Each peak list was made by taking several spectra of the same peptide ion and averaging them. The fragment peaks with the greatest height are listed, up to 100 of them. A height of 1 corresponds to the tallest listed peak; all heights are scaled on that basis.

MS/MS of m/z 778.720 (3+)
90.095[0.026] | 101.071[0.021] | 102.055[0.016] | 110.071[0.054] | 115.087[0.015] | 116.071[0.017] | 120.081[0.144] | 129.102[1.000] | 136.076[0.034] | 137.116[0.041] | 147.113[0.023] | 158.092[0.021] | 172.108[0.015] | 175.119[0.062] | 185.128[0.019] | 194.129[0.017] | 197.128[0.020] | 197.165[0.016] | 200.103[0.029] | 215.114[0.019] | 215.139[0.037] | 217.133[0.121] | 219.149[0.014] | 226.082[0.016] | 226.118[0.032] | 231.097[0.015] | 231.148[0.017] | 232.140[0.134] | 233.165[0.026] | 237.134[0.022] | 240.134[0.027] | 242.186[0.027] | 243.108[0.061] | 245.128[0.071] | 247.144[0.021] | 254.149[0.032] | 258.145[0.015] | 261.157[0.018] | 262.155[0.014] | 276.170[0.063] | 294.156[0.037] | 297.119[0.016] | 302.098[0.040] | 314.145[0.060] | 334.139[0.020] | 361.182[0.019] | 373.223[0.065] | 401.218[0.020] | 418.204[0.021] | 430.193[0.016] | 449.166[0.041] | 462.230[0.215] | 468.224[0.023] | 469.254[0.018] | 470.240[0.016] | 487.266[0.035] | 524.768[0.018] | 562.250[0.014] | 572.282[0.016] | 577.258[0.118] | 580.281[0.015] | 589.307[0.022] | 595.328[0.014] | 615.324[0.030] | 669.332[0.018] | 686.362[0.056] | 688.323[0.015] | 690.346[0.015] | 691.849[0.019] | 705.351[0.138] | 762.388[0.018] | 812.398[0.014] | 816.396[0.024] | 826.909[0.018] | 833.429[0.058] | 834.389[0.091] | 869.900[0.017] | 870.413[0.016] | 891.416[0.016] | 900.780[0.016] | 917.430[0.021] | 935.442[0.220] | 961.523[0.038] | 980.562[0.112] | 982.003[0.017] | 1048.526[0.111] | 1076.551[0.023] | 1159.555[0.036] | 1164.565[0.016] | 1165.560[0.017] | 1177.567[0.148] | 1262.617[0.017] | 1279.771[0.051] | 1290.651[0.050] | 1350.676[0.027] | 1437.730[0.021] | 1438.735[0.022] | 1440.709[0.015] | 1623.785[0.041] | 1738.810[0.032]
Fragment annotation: 101.07 -> imm Q | 102.06 -> imm E | 120.08 -> imm F | 158.09 -> y1-NH3 | 175.12 -> y1 | 215.11 -> a2 | 226.08 -> b2-NH3 | 232.14 -> y2 | 243.11 -> b2 | 297.12 -> b3-NH3 | 314.15 -> b3 | 334.14 -> internal GEF | 361.18 -> y3 | 462.23 -> y4 | 468.22 -> y8^2+ | 524.77 -> y9^2+ | 577.26 -> y5 | 688.32 -> y6-NH3 | 691.85 -> b12-NH3^2+ | 705.35 -> y6 | 812.40 -> y14^2+ | 834.39 -> y7 | 917.43 -> y8-H2O | 935.44 -> y8 | 1048.53 -> y9 | 1159.56 -> y10-H2O | 1177.57 -> y10 | 1290.65 -> y11 | 1437.73 -> y12 | 1438.74 -> y12 iso1 | 1623.79 -> y14
Top hit: NQAFK[+8.0142]NGEFIEITEKDTEGR (high)
Modified residues: a heavy SILAC label on K5
Molecular formula: C94[13C]6H156N26[15N]2O36
Calculated monoisotopic mass: 2333.1379 Da
Backbone bonds with an ion: 15 of 19
Protein match: Alkyl hydroperoxide reductase C (ahpC, P0AE08)
Species: Escherichia coli
Residues whose order the peaks leave open: N1-Q2, F4-N6, G7-E8

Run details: Sampled organism(s): Escherichia coli. The spectra were recorded with HCD fragmentation.